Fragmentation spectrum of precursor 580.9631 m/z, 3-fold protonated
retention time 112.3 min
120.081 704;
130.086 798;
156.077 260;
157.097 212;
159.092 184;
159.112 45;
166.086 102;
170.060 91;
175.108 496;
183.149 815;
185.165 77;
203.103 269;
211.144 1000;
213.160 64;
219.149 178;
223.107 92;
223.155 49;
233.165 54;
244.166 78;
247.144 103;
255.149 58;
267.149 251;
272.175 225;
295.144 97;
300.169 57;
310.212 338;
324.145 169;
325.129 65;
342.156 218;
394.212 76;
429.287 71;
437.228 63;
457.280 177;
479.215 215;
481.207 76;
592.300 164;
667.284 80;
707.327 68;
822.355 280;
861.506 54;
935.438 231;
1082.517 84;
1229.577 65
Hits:
1) TTPLVFFIDDIHWH (0.99)
Elemental formula: C85H117N19O21
Calculated monoisotopic mass: 1739.8671 Da
Intensity explained: 47%
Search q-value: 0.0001
Source protein: Conserved domain protein (MXAN_6548, Q1CY53)
Position in protein: 302-315
Protein's organism: Myxococcus xanthus
Neutral mass: 1739.867 Da
Stretches of unproven order: P3-V5
Assignments:
- 120.08: immonium F
- 156.08: y1
- 159.09: immonium W
- 175.11: a2
- 203.10: b2
- 310.21: internal PLV
- 324.15: y2-H2O
- 342.16: y2
- 394.21: internal VFF
- 437.23: internal IHW
- 457.28: internal PLVF
- 479.22: y3
- 481.21: internal DDIH
- 592.30: y4
- 707.33: y5
- 822.36: y6
- 935.44: y7
- 1082.52: y8
- 1229.58: y9

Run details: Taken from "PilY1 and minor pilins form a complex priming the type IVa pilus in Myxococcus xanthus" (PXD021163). Species sampled: Myxococcus xanthus DK 1622. Recorded for this sample: strain: DK1622 derivative. Cleaved with trypsin. The instrument was Q Exactive.